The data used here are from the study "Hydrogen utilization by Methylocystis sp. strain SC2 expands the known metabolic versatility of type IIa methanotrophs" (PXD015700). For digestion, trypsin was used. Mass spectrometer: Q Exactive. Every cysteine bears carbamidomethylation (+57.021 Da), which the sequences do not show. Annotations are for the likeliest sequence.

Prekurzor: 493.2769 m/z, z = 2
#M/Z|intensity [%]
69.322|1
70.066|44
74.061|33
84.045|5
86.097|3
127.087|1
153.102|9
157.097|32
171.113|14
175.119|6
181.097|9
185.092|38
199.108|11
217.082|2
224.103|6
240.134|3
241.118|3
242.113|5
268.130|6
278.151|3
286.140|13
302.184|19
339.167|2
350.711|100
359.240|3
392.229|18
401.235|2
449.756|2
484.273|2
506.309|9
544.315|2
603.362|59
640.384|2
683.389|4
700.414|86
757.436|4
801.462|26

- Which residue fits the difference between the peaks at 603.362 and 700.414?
  Gap: 97.052 | Match: proline (P) | Residue mass: 97.053

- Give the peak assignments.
  175.119 (y(1) +R); 359.240 (y(3) +LA); 506.309 (y(4) +F); 603.362 (y(5) +P); 302.184 (y(5) 2+); 700.414 (y(6) +P); 350.711 (y(6) 2+); 801.462 (y(7) +T); 401.235 (y(7) 2+); 449.756 (y(8) 2+ +P); 185.092 (b(2) +SP); 286.140 (b(3) +T); 683.389 (y(6)-NH3); 392.229 (y(7)-H2O 2+); 268.130 (b(3)-H2O); 157.097 (a(2)); 484.273 (prec-H2O 2+); 171.113 (int PT-CO); 181.097 (int PT-H2O); 199.108 (int PT); 70.066 (Imm-P); 74.061 (Imm-T); 86.097 (Imm-L/I)

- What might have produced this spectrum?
  SPTPPFLAR
ID confidence: 0.99

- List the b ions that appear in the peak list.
  b2 and b3.

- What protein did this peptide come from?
  Sox C-terminal domain-containing protein (EHO51_04740, A0A3G8M361, Methylocystis rosea), residues 180 to 188 (shared; other genes: 1).